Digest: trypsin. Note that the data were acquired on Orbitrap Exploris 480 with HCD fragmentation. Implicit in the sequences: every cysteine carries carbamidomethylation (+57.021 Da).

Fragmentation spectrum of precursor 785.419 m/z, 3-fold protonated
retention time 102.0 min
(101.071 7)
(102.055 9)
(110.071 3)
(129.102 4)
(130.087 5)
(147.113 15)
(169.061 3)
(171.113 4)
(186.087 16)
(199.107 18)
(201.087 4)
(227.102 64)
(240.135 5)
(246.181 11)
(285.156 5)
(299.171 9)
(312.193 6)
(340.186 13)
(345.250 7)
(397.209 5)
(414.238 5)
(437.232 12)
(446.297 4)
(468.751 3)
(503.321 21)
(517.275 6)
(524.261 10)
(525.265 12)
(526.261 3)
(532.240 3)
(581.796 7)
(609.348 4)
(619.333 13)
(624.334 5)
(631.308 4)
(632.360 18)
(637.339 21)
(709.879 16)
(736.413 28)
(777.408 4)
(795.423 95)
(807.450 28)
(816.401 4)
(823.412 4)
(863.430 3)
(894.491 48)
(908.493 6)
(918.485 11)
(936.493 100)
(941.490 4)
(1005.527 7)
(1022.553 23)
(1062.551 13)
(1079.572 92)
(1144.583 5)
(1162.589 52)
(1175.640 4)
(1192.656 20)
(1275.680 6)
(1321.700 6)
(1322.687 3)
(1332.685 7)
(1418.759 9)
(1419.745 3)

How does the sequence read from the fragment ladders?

Charge 3+ and m/z 785.419 put the neutral mass of the precursor at 2353.235 Da.

y ions, from the C-terminus, starting at water plus a proton (19.018):
y1 147.113: +128.095 = K
y2 246.181: +99.068 = V
y3 345.250: +99.069 = V
y4 446.297: +101.047 = T
y5 503.321: +57.024 = G
y6 632.360: +129.039 = E
y7 795.423: +163.063 = Y
y8 894.491: +99.068 = V
y9 1022.553: +128.062 = Q
y10 1079.572: +57.019 = G
y11 1192.656: +113.084 = L/I
y12 1321.700: +129.044 = E
y13 1418.759: +97.059 = P
MH+ - last y ion: 935.48 = residues not identified by this step

Stepping through the b ions from the N-terminus, beginning from a proton (1.007):
b ion 437.232: +436.225 = residues not identified by this step
b ion 524.261: +87.029 = S
b ion 637.339: +113.078 = L/I
b ion 736.413: +99.074 = V
b ion 807.450: +71.037 = A
b ion 936.493: +129.043 = E
b ion 1162.589: +226.096 = maybe E + P; order not shown
b ion 1275.680: +113.091 = L/I
b ion 1332.685: +57.005 = G

The steps fix [436.225]SLVAEPELGQVYEGTVVK, where a mass stands for residues that they leave open. Read L as L or I.

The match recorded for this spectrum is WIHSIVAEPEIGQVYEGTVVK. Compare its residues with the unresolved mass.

WIH accounts for the 436.225 gap (calc. 436.222).
Peptide mass: 2353.232 Da (calculated).

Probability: 98%
Identified fragments:
147.113 → y1
246.181 → y2
345.250 → y3
446.297 → y4
503.321 → y5
632.360 → y6
795.423 → y7
894.491 → y8
1022.553 → y9
1079.572 → y10
1192.656 → y11
1321.700 → y12
1418.759 → y13
709.879 → y13^2
437.232 → b3
524.261 → b4
637.339 → b5
736.413 → b6
807.450 → b7
936.493 → b8
468.751 → b8^2
517.275 → b9^2
1162.589 → b10
581.796 → b10^2
1275.680 → b11
1332.685 → b12
129.102 → y1-H2O
130.087 → y1-NH3
777.408 → y7-H2O
1005.527 → y9-NH3
1062.551 → y10-NH3
1175.640 → y11-NH3
619.333 → b5-H2O
918.485 → b8-H2O
1144.583 → b10-H2O
609.348 → a5
908.493 → a8
171.113 → internal-VA
186.087 → internal-GQ
199.107 → internal-EP-CO
201.087 → internal-AE
227.102 → internal-EP
285.156 → internal-GQV
299.171 → internal-IGQ
340.186 → internal-PEI
397.209 → internal-VAEP
525.265 → internal-PEIGQ
624.334 → internal-PEIGQV
101.071 → immonium Q
102.055 → immonium E
110.071 → immonium H